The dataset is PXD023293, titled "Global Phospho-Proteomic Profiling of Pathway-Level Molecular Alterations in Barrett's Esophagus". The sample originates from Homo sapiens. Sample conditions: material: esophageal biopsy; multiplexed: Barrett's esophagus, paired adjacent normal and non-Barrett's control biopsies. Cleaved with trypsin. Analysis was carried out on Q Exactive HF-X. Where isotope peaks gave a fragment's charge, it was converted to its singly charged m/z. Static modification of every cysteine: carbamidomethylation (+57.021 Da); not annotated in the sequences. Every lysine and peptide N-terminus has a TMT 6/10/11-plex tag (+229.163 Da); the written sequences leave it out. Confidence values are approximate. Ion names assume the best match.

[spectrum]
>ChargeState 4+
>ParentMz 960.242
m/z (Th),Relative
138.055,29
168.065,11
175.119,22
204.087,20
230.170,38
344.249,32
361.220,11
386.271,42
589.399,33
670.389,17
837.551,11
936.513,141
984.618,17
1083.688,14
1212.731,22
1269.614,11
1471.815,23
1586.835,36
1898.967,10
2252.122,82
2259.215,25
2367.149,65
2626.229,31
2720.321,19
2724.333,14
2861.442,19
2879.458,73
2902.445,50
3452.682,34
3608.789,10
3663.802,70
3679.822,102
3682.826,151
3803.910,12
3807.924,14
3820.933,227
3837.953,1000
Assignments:
* 175.119 = y1+ +R
* 589.399 = y3+ +GK
* 936.513 = y6+ +SME
* 1269.614 = y9+ +SMD
* 2252.122 = y15+
* 2367.149 = y16+ +D
* 2626.229 = y19+ +SGD
* 3452.682 = y26+
* 386.271 = b1+ +R
* 837.551 = b5+
* 984.618 = b6+ +F
* 1083.688 = b7+ +V
* 1212.731 = b8+ +E
* 1471.815 = b11+ +SGD
* 1586.835 = b12+ +D
* 2259.215 = b16+
* 2902.445 = b21+
* 670.389 = b10-NH3++
* 3837.953 = precursor+
* 230.170 = tag ion
Putative IDs:
1) RPIIQFVESGDDKNSNYFSMDSMEGKR (strong, 90%)
Formula: C158[13C]12H268N41[15N]3O52S2; Backbone bonds with an ion: 12 of 26; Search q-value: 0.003; From protein: Tripartite motif-containing protein 29 (TRIM29, Q14134); Residues: 77-103; Stretches of unproven order: P2-Q5, S9-D11, K13-N16, Y17-F18, S19-D21, S22-E24, G25-K26